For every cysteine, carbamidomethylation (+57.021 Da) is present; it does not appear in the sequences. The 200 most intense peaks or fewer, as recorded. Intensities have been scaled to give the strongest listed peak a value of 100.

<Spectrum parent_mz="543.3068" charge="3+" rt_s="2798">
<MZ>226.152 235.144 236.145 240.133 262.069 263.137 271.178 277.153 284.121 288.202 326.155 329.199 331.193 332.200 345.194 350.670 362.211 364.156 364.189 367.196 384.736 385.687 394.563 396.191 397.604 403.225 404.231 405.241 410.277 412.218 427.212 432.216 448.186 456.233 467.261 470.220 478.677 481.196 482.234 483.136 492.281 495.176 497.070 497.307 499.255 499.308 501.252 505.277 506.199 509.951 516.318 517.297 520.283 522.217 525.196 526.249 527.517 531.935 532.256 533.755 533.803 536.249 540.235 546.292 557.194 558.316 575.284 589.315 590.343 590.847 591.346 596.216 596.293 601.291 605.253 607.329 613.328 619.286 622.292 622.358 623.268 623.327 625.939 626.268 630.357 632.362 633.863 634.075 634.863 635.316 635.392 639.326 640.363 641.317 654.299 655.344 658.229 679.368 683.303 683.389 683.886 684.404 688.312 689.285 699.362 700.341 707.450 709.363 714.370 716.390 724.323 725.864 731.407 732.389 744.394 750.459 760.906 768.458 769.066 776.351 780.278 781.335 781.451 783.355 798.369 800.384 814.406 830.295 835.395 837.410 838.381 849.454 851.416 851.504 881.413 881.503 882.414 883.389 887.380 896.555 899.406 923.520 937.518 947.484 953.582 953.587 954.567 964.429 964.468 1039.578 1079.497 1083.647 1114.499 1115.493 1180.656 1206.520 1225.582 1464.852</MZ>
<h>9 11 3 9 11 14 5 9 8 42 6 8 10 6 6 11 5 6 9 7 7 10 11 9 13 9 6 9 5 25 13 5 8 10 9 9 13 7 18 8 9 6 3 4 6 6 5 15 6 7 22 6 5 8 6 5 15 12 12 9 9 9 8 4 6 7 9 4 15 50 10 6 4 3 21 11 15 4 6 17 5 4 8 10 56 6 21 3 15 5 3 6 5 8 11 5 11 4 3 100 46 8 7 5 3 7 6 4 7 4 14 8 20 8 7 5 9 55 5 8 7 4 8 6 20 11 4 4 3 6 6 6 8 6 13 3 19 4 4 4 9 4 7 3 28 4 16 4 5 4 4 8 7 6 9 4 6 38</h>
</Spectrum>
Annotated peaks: y3 +PSK (331.193), y6 +GGL (558.316), y8 +PL (768.458), y8++ (384.736), y9 +K (896.555), y10 +G (953.582), y12++ +PE (590.343), y13++ +S (633.863), y14++ +V (683.389), y15 +V (1464.852), b2 +YV (263.137), b3 +V (362.211), b5 +SP (546.292), y8-H2O (750.459), b13-H2O++ (640.363), b15-H2O++ (732.389), a2 (235.144), PEGK internal (412.218), PEGKPL internal (622.358), a2 13C (236.145), y14++ 13C (683.886)
Interpretation: YVVSPEGKPLGGLPSK - high
PTMs: none
Molecular formula: C75H122N18O22
Monoisotopic mass: 1626.8981 Da
Error: +0.3 ppm
Explained intensity: 26%
Cleavages seen: 10 of 15
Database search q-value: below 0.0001
Probably mixed in: YLKDYDTTNLDIR (3+, m/z 543.94): b2 (277.153), y2 (288.202), y4 (516.318), y5 (630.357), y6 (731.407), b6 (798.369), y8 (947.484), b9 (1114.499)

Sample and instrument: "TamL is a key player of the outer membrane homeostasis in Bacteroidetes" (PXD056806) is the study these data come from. The sample was taken from Flavobacterium johnsoniae. The sample: medium: CYE medium. Peptides were produced with trypsin as the protease. Instrument used: timsTOF Pro.